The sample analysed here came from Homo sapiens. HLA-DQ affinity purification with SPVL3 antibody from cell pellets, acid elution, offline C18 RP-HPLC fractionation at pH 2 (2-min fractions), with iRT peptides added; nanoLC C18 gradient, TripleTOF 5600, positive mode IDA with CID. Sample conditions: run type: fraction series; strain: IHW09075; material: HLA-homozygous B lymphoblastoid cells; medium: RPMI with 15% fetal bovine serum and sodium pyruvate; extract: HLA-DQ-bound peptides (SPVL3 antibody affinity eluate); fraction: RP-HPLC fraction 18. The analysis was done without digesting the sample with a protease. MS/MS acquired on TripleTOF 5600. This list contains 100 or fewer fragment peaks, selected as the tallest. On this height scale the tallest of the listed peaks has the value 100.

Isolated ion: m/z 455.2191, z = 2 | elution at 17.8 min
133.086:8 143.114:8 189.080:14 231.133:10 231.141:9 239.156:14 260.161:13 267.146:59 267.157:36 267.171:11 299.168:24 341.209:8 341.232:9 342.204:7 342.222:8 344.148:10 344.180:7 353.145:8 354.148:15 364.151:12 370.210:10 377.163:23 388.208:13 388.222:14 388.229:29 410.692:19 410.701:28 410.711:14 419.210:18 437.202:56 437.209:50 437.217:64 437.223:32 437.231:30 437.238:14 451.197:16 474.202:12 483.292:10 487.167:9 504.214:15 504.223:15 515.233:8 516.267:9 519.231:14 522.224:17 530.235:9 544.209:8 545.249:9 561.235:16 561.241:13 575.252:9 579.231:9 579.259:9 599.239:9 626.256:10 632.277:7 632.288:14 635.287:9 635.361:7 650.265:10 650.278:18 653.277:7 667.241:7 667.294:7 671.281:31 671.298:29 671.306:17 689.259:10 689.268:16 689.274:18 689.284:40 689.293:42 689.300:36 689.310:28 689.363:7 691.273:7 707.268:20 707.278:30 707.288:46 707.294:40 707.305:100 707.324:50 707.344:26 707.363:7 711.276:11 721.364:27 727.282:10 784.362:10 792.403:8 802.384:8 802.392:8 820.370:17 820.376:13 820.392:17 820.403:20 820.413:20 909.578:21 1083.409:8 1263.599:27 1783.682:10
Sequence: STFDAGAGIA
Conf.: 90%
Modifications: none
Mass error: -0.3 ppm
Matched intensity: 14%
Protein: Glyceraldehyde-3-phosphate dehydrogenase (GAPDH, P04406)
Peak annotations: 260.161 y3+ | 388.222 y5+ | 721.364 y8+ | 189.080 b2+ | 451.197 b4+ | 522.224 b5+ | 579.231 b6+ | 650.278 b7+ | 707.294 b8+ | 820.376 b9+ | 504.214 b5-H2O+ | 561.235 b6-H2O+ | 632.277 b7-H2O+ | 689.293 b8-H2O+ | 802.384 b9-H2O+